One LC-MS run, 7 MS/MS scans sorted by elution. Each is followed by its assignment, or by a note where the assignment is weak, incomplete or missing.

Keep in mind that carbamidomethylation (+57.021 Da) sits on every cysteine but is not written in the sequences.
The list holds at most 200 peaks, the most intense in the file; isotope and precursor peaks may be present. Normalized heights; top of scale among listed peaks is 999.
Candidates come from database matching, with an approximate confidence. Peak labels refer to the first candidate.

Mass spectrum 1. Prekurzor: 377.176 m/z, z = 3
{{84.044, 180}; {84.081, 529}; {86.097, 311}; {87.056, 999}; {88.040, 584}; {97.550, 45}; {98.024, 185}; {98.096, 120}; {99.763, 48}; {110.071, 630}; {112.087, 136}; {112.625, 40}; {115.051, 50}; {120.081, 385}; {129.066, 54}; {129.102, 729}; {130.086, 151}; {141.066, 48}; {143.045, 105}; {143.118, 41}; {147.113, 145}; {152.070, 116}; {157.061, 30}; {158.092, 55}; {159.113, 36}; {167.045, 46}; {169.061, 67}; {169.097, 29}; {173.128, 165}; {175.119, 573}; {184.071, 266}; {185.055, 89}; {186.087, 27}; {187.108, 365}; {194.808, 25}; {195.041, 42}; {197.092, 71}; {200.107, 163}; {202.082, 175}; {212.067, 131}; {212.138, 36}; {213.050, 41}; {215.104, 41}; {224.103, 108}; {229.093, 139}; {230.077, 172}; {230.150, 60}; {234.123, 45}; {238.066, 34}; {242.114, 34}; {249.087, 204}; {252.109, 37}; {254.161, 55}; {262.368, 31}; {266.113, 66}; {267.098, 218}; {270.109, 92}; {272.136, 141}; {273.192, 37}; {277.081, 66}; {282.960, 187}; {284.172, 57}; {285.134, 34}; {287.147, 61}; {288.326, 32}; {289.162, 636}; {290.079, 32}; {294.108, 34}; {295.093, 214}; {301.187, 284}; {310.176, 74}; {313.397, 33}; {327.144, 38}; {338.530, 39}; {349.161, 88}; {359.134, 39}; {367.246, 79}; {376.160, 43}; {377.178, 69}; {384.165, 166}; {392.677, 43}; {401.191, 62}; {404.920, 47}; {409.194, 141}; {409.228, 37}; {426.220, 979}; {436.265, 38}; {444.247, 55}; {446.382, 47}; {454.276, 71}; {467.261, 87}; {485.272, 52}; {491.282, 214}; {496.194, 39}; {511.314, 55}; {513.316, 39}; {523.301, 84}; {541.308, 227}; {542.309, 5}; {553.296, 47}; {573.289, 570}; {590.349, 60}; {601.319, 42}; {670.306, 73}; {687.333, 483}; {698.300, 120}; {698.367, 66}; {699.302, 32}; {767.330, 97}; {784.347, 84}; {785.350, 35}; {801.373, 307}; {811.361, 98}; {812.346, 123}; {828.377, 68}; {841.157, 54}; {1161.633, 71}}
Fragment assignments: 175.119 -> y1; 289.162 -> y2; 426.220 -> y3; 573.289 -> y4; 287.147 -> y4++; 687.333 -> y5; 801.373 -> y6; 401.191 -> y6++; 230.077 -> b2; 158.092 -> y1-NH3; 272.136 -> y2-NH3; 409.194 -> y3-NH3; 670.306 -> y5-NH3; 784.347 -> y6-NH3; 392.677 -> y6-NH3++; 212.067 -> b2-H2O; 213.050 -> b2-NH3; 87.056 -> a1; 202.082 -> a2; 377.178 -> parent+++; 187.108 -> int. DV-CO; 215.104 -> int. DV; 229.093 -> int. NN; 252.109 -> int. HN; 285.134 -> int. FH; 376.160 -> int. NNF; 88.040 -> imm(D); 110.071 -> imm(H); 112.087 -> imm(R-NH3); 120.081 -> imm(F); 785.350 -> y6-NH3 isotope
Peptide candidates: {"NDVNNFHNR": 0.99}
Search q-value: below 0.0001
Precursor neutral mass: 1128.506 Da
Residues whose order the peaks leave open: N1-D2
Probable second peptide in the scan: RPLSSVDTKK/3 at m/z 377.56, with 147.113 -> y1; 254.161 -> b2; 367.246 -> b3; 454.276 -> b4; 491.282 -> y4; 541.308 -> b5; 590.349 -> y5

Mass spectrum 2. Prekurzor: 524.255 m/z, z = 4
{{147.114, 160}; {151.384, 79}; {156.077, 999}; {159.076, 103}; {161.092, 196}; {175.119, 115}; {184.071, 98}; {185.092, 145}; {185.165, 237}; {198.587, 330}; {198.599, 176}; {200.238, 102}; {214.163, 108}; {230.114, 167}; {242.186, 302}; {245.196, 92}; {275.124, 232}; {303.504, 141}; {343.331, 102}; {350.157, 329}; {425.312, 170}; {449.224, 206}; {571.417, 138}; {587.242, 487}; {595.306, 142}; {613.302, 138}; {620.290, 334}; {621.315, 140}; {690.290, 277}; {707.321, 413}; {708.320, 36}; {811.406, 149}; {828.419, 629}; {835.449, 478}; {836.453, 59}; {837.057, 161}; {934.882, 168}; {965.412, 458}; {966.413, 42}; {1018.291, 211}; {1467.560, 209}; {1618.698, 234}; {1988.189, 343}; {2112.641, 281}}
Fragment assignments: 156.077 -> y1; 350.157 -> y3; 449.224 -> y4; 620.290 -> y6; 707.321 -> y7; 965.412 -> y11; 242.186 -> b2; 828.419 -> b8; 275.124 -> y2-H2O; 690.290 -> y7-NH3; 159.076 -> int. TG; 185.092 -> int. PS; 587.242 -> int. PSSNSN; 708.320 -> y7 isotope; 966.413 -> y11 isotope
Peptide candidates: {"LKPSSNSNISTGGGSSGNVGHH": 0.90}
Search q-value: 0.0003
Precursor neutral mass: 2092.991 Da
Residues whose order the peaks leave open: L1-K2, P3-N8, I9-T11, G12-S15, G17-N18, G20-H21

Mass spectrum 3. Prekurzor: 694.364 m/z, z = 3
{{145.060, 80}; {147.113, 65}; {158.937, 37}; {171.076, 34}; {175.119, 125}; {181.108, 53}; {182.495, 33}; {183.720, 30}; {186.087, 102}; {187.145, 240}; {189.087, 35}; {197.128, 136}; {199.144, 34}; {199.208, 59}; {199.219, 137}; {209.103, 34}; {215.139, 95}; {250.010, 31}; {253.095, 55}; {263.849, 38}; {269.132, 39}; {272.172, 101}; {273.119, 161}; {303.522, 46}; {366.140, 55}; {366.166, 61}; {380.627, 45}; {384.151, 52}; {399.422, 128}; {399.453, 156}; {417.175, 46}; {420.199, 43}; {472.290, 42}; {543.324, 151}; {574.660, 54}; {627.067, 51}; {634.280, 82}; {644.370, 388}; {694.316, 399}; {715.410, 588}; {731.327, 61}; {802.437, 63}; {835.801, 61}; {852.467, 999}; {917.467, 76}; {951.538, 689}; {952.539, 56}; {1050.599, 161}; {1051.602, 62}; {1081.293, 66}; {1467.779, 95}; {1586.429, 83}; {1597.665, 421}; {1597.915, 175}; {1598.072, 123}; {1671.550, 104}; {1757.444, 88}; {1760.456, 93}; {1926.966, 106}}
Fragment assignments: 175.119 -> y1; 272.172 -> y2; 472.290 -> y4; 543.324 -> y5; 644.370 -> y6; 715.410 -> y7; 852.467 -> y8; 951.538 -> y9; 1050.599 -> y10; 215.139 -> b2; 197.128 -> b2-H2O; 187.145 -> a2; 145.060 -> int. SG; 171.076 -> int. TS-H2O; 181.108 -> int. HA-CO; 186.087 -> int. GQ; 189.087 -> int. TS; 199.144 -> int. VV; 209.103 -> int. HA; 273.119 -> int. SGQ; 952.539 -> y9 isotope; 1051.602 -> y10 isotope
Peptide candidates: {"ITSGQQSGSGQVVHATASLPR": 0.99}
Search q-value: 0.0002
Precursor neutral mass: 2080.070 Da
Residues whose order the peaks leave open: I1-T2, S3-Q11, S18-L19

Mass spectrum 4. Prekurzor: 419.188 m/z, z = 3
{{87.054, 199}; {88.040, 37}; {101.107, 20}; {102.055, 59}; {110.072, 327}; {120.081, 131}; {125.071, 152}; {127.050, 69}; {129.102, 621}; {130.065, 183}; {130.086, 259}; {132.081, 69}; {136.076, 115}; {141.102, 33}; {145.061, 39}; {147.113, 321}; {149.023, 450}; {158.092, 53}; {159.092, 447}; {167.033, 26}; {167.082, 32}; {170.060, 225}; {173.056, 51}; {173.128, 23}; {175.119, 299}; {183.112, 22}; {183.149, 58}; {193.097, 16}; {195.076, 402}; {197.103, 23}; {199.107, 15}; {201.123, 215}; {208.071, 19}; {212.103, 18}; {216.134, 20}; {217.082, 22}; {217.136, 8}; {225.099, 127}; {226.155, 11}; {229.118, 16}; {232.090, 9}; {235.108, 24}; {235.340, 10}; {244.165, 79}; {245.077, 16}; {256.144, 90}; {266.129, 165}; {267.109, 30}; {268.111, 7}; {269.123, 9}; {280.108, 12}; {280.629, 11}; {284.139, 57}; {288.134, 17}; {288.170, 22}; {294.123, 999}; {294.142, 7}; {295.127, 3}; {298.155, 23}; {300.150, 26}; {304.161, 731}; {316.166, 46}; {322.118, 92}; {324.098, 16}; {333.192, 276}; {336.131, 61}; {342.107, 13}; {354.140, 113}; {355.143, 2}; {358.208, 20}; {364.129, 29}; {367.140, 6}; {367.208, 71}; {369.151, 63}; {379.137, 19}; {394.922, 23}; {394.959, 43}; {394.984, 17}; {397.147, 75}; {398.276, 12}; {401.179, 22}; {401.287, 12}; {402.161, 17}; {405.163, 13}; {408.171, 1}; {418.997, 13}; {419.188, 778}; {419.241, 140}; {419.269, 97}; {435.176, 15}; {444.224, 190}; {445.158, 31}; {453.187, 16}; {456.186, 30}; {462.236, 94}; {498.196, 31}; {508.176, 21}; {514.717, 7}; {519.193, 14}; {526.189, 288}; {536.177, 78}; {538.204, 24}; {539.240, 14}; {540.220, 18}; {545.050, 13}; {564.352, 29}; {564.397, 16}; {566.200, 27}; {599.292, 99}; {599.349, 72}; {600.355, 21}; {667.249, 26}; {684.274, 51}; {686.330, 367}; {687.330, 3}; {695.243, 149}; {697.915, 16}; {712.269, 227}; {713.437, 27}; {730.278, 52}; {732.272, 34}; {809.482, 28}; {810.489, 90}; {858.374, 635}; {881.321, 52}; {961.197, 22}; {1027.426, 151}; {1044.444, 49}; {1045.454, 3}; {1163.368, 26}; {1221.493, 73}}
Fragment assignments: 147.113 -> y1; 333.192 -> y2; 462.236 -> y3; 599.292 -> y4; 300.150 -> y4++; 686.330 -> y5; 401.179 -> y6++; 858.374 -> y7; 1044.444 -> y8; 212.103 -> b2; 129.102 -> y1-H2O; 130.086 -> y1-NH3; 316.166 -> y2-NH3; 444.224 -> y3-H2O; 1027.426 -> y8-NH3; 195.076 -> b2-NH3; 87.054 -> a1; 419.188 -> parent+++; 336.131 -> int. SHE-H2O; 354.140 -> int. SHE; 397.147 -> int. GDSH; 435.176 -> int. HEW-H2O; 453.187 -> int. HEW; 456.186 -> int. PWGD; 540.220 -> int. SHEW; 88.040 -> imm(D); 101.107 -> imm(K); 102.055 -> imm(E); 110.072 -> imm(H); 159.092 -> imm(W); 355.143 -> int. SHE isotope; 687.330 -> y5 isotope; 1045.454 -> y8 isotope
Peptide candidates: {"NPWGDSHEWK": 0.99}
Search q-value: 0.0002
Precursor neutral mass: 1254.542 Da
Residues whose order the peaks leave open: N1-P2

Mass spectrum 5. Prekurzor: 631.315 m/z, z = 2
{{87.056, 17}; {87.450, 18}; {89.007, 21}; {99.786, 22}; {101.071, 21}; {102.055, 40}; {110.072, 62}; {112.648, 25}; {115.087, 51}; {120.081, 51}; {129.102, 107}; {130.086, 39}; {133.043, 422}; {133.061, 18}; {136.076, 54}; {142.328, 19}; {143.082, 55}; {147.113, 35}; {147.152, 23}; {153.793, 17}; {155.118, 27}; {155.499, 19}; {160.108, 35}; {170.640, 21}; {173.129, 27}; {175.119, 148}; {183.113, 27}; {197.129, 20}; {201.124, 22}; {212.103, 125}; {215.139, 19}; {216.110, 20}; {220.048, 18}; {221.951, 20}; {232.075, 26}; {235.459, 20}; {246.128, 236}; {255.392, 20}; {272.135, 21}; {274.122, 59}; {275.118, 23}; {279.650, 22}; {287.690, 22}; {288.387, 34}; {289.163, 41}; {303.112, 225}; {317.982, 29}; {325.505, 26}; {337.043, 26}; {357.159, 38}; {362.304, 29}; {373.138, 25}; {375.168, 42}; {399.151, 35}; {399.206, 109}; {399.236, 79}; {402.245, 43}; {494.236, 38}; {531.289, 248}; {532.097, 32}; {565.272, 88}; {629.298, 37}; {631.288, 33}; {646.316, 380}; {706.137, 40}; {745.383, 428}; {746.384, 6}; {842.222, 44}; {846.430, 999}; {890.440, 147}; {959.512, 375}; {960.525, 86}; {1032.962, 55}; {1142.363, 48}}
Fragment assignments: 175.119 -> y1; 289.163 -> y2; 402.245 -> y3; 531.289 -> y4; 646.316 -> y5; 745.383 -> y6; 846.430 -> y7; 959.512 -> y8; 143.082 -> b2; 303.112 -> b3; 272.135 -> y2-NH3; 115.087 -> a2; 275.118 -> a3; 173.129 -> int. TV-CO; 183.113 -> int. TV-H2O; 197.129 -> int. LT-H2O; 201.124 -> int. TV; 215.139 -> int. LT; 232.075 -> int. AC; 246.128 -> int. CL-CO; 274.122 -> int. CL; 357.159 -> int. CLT-H2O; 375.168 -> int. CLT; 87.056 -> imm(N); 102.055 -> imm(E); 133.043 -> imm(C(cam)); 746.384 -> y6 isotope
Peptide candidates: {"AACLTVDELNR": 0.99}
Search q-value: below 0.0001
Precursor neutral mass: 1260.615 Da
Residues whose order the peaks leave open: none

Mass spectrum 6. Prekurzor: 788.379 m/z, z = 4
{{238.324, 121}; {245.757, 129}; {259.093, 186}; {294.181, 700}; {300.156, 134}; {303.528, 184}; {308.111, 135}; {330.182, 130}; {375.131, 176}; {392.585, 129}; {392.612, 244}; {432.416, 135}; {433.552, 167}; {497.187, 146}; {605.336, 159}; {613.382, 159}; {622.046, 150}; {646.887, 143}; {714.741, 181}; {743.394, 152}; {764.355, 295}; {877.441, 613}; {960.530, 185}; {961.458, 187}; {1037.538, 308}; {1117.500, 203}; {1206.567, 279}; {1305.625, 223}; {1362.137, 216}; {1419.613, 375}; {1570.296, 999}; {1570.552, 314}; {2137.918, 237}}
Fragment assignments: 294.181 -> y2; 1419.613 -> y12; 764.355 -> b6; 877.441 -> b7; 1206.567 -> b10; 1305.625 -> b11; 300.156 -> int. EAV
Peptide candidates: {"KQENYTLEEAVELAIGCLSHTHSMDFK": 0.60, "something unlisted": 0.40}
Precursor neutral mass: 3149.487 Da

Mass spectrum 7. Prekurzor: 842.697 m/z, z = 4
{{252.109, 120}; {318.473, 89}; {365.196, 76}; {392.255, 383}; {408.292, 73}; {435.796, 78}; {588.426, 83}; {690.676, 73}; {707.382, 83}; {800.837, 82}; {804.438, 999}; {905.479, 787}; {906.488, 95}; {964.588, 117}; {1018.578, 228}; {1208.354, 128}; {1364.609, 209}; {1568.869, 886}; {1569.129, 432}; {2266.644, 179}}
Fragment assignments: 707.382 -> y6; 804.438 -> y7; 905.479 -> y8; 1018.578 -> y9; 252.109 -> b2; 365.196 -> b3; 1364.609 -> b12; 906.488 -> y8 isotope
Peptide candidates: {"NHIEPSDDSQLQKVFGIILSQITPFGSLQR": 0.60, "something unlisted": 0.40}
Precursor neutral mass: 3366.759 Da

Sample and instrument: The sample derives from Schistosoma mansoni. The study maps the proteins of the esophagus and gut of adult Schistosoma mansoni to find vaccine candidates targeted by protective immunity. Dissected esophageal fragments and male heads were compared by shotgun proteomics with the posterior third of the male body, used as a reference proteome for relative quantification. The proteins were cleaved with trypsin.